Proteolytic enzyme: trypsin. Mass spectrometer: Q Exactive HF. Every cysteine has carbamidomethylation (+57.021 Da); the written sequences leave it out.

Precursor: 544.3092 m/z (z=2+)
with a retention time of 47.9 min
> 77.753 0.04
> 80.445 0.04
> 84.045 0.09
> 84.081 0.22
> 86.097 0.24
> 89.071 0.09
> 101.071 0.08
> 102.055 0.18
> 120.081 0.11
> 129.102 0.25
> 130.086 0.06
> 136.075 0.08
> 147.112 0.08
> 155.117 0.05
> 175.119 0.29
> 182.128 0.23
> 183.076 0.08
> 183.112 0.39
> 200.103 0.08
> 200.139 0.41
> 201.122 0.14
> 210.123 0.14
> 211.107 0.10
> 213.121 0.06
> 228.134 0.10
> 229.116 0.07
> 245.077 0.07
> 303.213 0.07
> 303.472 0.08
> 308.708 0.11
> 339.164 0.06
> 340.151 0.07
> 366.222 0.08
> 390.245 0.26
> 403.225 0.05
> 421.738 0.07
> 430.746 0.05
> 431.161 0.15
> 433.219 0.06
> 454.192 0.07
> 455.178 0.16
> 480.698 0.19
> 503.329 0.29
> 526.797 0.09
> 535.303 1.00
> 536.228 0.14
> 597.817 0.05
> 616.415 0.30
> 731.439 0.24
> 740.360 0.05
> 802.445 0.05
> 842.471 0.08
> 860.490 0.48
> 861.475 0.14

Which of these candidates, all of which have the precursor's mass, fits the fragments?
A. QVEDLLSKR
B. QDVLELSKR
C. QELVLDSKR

Candidate A. b and y ions matched: 11 for A, 4 for B and 3 for C.

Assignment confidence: 0.99
Peak labels: E-H2O immonium 84.045 | K-NH3 immonium 84.081 | L/I immonium 86.097 | a1 101.071 | E immonium 102.055 | y1 175.119 | int. LS-H2O 183.112 | a2 200.139 | int. LS 201.122 | b2-H2O 210.123 | b2-NH3 211.107 | b2 228.134 | int. VE 229.116 | int. ED 245.077 | y2 303.213 | y5++ 308.708 | b3-H2O 339.164 | b3-NH3 340.151 | y6++ 366.222 | y3 390.245 | y7-H2O++ 421.738 | y7++ 430.746 | b4-H2O 454.192 | b4-NH3 455.178 | y4 503.329 | precursor-H2O++ 535.303 | y5 616.415 | y6 731.439 | y7-H2O 842.471 | y7 860.490